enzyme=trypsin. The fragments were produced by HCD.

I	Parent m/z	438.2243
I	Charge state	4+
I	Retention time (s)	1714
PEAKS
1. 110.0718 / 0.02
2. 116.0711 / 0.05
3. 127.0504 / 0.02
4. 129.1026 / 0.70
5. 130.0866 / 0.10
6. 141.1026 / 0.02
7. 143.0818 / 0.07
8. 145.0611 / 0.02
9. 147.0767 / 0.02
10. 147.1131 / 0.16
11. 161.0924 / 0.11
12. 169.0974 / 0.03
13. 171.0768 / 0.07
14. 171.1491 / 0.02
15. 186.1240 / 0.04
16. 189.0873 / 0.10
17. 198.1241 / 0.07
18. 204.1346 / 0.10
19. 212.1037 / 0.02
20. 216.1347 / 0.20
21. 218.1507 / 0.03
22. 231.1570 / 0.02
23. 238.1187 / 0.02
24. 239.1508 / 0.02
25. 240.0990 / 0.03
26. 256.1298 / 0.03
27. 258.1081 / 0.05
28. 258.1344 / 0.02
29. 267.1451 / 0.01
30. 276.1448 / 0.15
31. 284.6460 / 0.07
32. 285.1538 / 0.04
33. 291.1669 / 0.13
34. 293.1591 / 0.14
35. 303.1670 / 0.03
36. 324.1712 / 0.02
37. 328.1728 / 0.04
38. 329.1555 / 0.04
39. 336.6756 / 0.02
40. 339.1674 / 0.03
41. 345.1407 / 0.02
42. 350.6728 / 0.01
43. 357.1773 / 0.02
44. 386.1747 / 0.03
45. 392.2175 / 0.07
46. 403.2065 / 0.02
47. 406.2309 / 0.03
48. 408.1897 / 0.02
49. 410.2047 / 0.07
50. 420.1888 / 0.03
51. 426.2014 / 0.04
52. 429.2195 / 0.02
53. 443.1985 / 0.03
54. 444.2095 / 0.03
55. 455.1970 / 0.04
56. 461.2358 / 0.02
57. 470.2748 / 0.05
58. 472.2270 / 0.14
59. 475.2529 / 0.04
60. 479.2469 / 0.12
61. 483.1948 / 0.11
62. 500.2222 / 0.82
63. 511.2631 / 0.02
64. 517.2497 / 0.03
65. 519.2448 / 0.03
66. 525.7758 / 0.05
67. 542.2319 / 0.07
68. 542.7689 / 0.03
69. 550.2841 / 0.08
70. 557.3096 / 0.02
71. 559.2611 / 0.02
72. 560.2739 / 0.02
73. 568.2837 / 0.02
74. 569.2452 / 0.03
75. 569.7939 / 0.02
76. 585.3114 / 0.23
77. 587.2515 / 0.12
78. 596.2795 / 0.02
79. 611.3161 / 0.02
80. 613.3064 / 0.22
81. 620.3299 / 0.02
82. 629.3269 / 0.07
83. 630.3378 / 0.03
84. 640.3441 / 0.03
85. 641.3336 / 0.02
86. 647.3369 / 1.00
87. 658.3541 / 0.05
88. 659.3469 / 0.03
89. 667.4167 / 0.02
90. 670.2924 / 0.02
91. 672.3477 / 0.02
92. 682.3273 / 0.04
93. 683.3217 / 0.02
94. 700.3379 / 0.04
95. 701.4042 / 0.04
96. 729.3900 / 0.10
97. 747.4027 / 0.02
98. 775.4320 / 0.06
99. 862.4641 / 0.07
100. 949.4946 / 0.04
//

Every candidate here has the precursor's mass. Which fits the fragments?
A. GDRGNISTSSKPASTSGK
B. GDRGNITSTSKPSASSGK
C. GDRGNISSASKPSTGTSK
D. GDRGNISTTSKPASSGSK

Option A: GDRGNISTSSKPASTSGK. Ion matches (b and y): 19 for A, 9 for B, 9 for C and 12 for D.

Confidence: very strong, 99%
Ions assigned: 129.1026 -> y1-H2O+ | 130.0866 -> y1-NH3+ | 141.1026 -> internal PA-CO | 145.0611 -> a2+ | 147.1131 -> y1+ | 161.0924 -> internal ST-CO | 169.0974 -> internal PA | 171.0768 -> internal ST-H2O | 186.1240 -> y2-H2O+ | 189.0873 -> internal ST | 198.1241 -> internal SK-H2O | 204.1346 -> y2+ | 216.1347 -> internal SK | 238.1187 -> internal PAS-H2O | 256.1298 -> internal PAS | 285.1538 -> internal GNI | 291.1669 -> y3+ | 303.1670 -> internal SSK | 324.1712 -> y7++ | 328.1728 -> internal RGN | 329.1555 -> b3+ | 350.6728 -> b7++ | 357.1773 -> internal PAST | 386.1747 -> b4+ | 392.2175 -> y4+ | 443.1985 -> internal DRGN | 444.2095 -> internal PASTS | 461.2358 -> y5-H2O+ | 472.2270 -> a5+ | 475.2529 -> y10++ | 479.2469 -> y5+ | 483.1948 -> b5-NH3+ | 500.2222 -> b5+ | 525.7758 -> y11++ | 550.2841 -> y6+ | 585.3114 -> a6+ | 596.2795 -> b6-NH3+ | 613.3064 -> b6+ | 629.3269 -> y7-H2O+ | 647.3369 -> y7+ | 672.3477 -> a7+ | 682.3273 -> b7-H2O+ | 700.3379 -> b7+ | 775.4320 -> y8+ | 862.4641 -> y9+ | 949.4946 -> y10+